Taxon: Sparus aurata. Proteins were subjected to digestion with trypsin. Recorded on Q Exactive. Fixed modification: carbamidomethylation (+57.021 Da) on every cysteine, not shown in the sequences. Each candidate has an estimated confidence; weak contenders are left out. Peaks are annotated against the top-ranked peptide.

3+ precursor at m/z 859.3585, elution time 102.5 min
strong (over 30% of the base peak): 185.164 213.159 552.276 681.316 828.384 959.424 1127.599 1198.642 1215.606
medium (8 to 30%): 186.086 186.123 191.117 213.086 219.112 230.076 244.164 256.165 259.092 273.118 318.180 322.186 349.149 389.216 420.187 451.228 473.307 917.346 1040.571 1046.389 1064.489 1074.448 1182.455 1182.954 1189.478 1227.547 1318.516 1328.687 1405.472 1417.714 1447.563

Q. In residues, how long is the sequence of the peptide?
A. Length: 22 residues.

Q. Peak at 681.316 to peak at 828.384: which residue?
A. The match is phenylalanine (F): gap 147.068, residue mass 147.068.

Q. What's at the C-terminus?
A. Arginine, written R.

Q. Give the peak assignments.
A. 322.186 (y2 +FR); 451.228 (y3 +E); 552.276 (y4 +T); 681.316 (y5 +E); 828.384 (y6 +F); 959.424 (y7 +M); 1074.448 (y8 +D); 1189.478 (y9 +D); 1318.516 (y10 +E); 1447.563 (y11 +E); 1182.455 (y20 2+); 213.159 (b2 +VI); 185.164 (a2); 186.123 (int(GK)); 259.092 (int(EE)); 1182.954 (y20 2+ iso1)

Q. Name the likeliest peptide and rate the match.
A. VIGEGKGDDEEEEDDMFETEFR
Confidence: high, 99%

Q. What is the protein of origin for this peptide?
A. 5'-3' exoribonuclease 1 (XRN1, A0A671WJG2), residues 400 to 421.